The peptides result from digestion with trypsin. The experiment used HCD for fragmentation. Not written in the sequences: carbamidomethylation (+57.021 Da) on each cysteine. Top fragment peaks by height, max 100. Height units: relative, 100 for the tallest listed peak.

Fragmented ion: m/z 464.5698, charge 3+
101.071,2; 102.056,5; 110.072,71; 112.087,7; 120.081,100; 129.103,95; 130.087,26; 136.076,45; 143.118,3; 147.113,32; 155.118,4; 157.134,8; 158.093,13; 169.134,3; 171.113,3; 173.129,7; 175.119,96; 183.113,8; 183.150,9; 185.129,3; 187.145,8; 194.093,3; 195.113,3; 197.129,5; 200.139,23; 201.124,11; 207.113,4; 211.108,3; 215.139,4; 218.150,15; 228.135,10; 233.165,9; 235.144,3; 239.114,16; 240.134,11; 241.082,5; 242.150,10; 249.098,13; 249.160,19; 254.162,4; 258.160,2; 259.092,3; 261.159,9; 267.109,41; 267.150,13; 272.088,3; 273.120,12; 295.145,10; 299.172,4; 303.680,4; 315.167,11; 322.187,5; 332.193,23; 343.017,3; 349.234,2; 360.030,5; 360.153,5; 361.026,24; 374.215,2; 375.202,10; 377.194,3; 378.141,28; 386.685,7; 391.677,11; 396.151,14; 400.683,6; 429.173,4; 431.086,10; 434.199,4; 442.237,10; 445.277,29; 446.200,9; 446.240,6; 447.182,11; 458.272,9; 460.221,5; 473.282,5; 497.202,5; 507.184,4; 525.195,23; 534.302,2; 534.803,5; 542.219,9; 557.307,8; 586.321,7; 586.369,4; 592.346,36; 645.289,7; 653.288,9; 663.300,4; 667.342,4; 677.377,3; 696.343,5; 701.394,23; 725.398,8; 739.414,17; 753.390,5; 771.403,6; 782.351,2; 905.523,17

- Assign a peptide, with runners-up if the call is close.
  1. HEEEKFFLNAK [secure, 99%]

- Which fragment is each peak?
    102.056 imm. E
  110.072 imm. H
  120.081 imm. F
  129.103 y1-H2O
  130.087 y1-NH3
  147.113 y1
  200.139 y2-H2O
  201.124 y2-NH3
  218.150 y2
  228.135 LN internal
  233.165 FL-CO internal
  239.114 a2
  241.082 EE-H2O internal
  249.098 b2-H2O
  259.092 EE internal
  261.159 FL internal
  267.109 b2
  267.150 FF-CO internal
  295.145 FF internal
  299.172 LNA internal
  315.167 y3-NH3
  332.193 y3
  375.202 FLN internal
  378.141 b3-H2O
  391.677 b6-H2O++
  396.151 b3
  400.683 b6++
  445.277 y4
  446.240 FLNA internal
  497.202 a4
  507.184 b4-H2O
  525.195 b4
  592.346 y5
  653.288 b5
  739.414 y6
  782.351 b6-H2O